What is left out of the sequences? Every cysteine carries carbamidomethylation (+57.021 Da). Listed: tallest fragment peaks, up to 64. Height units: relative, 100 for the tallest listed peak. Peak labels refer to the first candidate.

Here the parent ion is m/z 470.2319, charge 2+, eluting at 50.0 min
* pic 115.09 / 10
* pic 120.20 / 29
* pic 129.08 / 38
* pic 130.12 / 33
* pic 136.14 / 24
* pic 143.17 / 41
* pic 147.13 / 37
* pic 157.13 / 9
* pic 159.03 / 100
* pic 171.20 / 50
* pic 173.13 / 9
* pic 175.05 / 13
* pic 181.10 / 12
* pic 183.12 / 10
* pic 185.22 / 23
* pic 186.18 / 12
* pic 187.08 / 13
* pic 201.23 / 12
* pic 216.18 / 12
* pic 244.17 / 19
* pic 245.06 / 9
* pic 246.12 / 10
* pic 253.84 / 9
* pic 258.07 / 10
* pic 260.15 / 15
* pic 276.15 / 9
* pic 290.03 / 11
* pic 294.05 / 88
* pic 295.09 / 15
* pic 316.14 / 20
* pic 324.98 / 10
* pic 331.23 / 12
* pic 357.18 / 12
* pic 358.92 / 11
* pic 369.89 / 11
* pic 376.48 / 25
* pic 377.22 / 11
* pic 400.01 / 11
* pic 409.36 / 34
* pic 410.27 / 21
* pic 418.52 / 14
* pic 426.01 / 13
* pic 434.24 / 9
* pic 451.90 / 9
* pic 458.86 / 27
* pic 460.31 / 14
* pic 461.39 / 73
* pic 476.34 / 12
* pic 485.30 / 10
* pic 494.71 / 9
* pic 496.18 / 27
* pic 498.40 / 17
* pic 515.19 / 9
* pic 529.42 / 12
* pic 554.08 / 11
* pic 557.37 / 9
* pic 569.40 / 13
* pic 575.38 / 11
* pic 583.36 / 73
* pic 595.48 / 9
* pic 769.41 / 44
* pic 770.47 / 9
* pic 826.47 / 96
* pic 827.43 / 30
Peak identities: 147.13 (y1), 294.05 (y2), 409.36 (y3), 496.18 (y4), 583.36 (y5), 769.41 (y6), 826.47 (y7), 171.20 (b2), 357.18 (b3), 129.08 (y1-H2O), 143.17 (a2), 461.39 (prec-H2O²⁺), 120.20 (immonium F), 159.03 (immonium W), 770.47 (y6 isotope), 827.43 (y7 isotope)
Best hit: IGWSSDFK
Estimated confidence: almost certain, 99%
Error: -0.6 ppm
Bond coverage: 7 of 7
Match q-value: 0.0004
Protein match: SAM-dependent methyltransferase (BK022_17430, A0A1S1P4Z0)
Location: 175-182
Protein's organism: Methylorubrum extorquens
Measured neutral mass: 938.449 Da

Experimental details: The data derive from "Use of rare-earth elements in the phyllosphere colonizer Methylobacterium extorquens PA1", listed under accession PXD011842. This one is from Methylorubrum extorquens PA1. The sample: strain: PA1; material: bacterial cells; setting: in planta (Arabidopsis thaliana phyllosphere). Protein cleavage by trypsin. Measured on Orbitrap Fusion (HCD). Low-resolution MS/MS; allow 0.5 m/z on fragment masses.